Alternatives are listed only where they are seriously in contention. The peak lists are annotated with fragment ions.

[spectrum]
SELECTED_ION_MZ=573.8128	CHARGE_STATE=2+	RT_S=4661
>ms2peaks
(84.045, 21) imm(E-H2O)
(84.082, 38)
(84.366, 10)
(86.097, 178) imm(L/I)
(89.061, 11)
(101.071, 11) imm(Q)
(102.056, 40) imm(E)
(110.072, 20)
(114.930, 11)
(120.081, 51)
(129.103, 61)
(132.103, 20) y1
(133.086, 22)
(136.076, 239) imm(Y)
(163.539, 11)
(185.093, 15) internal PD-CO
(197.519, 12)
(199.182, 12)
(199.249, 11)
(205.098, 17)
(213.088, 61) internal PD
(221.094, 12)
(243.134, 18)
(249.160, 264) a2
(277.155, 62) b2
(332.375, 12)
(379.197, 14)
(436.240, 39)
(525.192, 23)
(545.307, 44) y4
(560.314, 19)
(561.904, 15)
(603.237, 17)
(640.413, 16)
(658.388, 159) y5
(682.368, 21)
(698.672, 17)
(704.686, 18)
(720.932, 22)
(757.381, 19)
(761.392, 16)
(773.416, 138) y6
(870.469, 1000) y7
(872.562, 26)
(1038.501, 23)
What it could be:
1. YLPDIQERL	0.99
Modified residues: none; Monoisotopic mass: 1145.6081 Da; Mass error: +2.6 ppm; Intensity explained: 78%; Protein: Protein DOP1A (DOP1A, Q5JWR5); Protein's organism: Homo sapiens; Measured neutral mass: 1145.611 Da

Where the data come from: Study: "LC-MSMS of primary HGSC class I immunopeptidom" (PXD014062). Species of origin: Homo sapiens. These peptides were analyzed without prior protease digestion. The data come from Q Exactive HF.